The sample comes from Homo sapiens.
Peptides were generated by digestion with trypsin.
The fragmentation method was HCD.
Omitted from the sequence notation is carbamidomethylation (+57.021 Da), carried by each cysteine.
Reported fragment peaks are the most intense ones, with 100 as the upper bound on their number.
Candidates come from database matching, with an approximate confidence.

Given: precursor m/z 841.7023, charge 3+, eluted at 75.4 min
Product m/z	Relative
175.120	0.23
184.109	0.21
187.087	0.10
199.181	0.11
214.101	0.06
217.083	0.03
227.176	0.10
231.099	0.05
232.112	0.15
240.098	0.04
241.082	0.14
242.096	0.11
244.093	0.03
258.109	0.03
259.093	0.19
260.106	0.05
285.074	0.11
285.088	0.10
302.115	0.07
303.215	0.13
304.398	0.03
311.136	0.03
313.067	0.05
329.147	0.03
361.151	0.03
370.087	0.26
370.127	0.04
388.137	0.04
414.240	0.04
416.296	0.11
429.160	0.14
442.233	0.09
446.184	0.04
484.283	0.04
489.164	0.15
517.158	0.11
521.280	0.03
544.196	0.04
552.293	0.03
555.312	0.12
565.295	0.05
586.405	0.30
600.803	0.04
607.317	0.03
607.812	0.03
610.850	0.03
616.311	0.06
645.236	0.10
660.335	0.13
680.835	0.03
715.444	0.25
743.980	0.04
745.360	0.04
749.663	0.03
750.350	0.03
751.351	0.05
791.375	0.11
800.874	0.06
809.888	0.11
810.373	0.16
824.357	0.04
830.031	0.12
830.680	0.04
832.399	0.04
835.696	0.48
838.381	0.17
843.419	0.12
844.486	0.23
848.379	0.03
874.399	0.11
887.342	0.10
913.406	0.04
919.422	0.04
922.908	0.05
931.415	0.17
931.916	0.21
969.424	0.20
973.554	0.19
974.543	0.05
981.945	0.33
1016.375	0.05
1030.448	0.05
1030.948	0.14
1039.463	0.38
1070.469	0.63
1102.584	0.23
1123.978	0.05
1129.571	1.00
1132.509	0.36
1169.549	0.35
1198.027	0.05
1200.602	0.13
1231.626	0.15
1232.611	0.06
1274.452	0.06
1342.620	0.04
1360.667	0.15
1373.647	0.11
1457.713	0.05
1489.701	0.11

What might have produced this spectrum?
QMWDTNEEEEEEEEEGLLKR (99%)

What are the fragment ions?
- y1 +R, 175.120
- y2 +K, 303.215
- y3 +L, 416.296
- y5 +GL, 586.405
- y6 +E, 715.444
- y7 +E, 844.486
- y9 +EE, 1102.584
- y10 +E, 1231.626
- y10++, 616.311
- y11 +E, 1360.667
- y11++, 680.835
- y12 +E, 1489.701
- y12++, 745.360
- y13++ +E, 809.888
- y14++ +E, 874.399
- y15++ +N, 931.415
- y16++ +T, 981.945
- y17++ +D, 1039.463
- y18++ +W, 1132.509
- y19++ +M, 1198.027
- b2 +QM, 260.106
- b3 +W, 446.184
- y7-NH3++, 414.240
- y10-H2O++, 607.317
- y13-H2O++, 800.874
- y15-NH3++, 922.908
- y17-H2O++, 1030.448
- y17-NH3++, 1030.948
- y18-NH3++, 1123.978
- b2-H2O, 242.096
- b3-NH3, 429.160
- b4-NH3, 544.196
- b5-NH3, 645.236
- b7-H2O, 887.342
- b8-H2O, 1016.375
- b10-H2O, 1274.452
- a2, 232.112
- p-H2O+++, 835.696
- internal LL-CO, 199.181
- internal DT, 217.083
- internal LL, 227.176
- internal EE-CO, 231.099
- internal EE-H2O, 241.082
- internal NE, 244.093
- internal EE, 259.093
- internal WD, 302.115
- internal EEE-H2O, 370.127
- internal EEE, 388.137
- y15++ isotope, 931.916

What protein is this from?
BCL-6 corepressor-like protein 1 (BCORL1, Q5H9F3), residues 1310 to 1329.

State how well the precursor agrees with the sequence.
The deviation from the calculated m/z of 841.6991 is +3.8 ppm.

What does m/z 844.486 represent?
m/z 844.486 is assigned as y7, that is, the last 7 residues (EEGLLKR), charge 1+.